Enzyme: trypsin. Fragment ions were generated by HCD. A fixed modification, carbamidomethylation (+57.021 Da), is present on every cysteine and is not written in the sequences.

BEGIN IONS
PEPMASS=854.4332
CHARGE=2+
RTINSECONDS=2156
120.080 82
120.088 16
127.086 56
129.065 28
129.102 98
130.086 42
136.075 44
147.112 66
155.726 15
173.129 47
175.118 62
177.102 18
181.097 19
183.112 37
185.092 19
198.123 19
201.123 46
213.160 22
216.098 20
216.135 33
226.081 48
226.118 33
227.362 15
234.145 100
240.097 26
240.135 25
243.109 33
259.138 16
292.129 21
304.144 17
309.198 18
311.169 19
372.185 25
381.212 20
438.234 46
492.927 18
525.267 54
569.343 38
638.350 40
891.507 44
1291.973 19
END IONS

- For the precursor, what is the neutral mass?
  That works out to 1706.852 Da: (m/z − 1.00728) × 2.

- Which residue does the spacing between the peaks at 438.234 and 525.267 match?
  The gap equals 87.033 and corresponds to serine (S), which has a residue mass of 87.032.

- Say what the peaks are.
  [(147.112, "y1 +K"), (234.145, "y2 +S"), (381.212, "y3 +F"), (438.234, "y4 +G"), (525.267, "y5 +S"), (638.350, "y6 +L"), (201.123, "b2 +LS"), (372.185, "b4 +GN"), (129.102, "y1-H2O"), (130.086, "y1-NH3"), (216.135, "y2-H2O"), (183.112, "b2-H2O"), (240.135, "b3-H2O"), (173.129, "a2"), (216.098, "internal-QS"), (243.109, "internal-NQ"), (292.129, "internal-SGF"), (120.080, "Imm-F")]

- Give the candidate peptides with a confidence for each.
  LSGNQNQQSILSGFSK (prob. 99%)

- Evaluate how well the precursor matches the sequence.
  theoretical_mz=854.4367; error=-4.0 ppm.

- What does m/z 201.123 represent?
  The peak at m/z 201.123 is b2: the first 2 residues (LS), charge 1+.

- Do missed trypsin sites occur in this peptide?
  None.

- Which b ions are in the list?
  b2 and b4.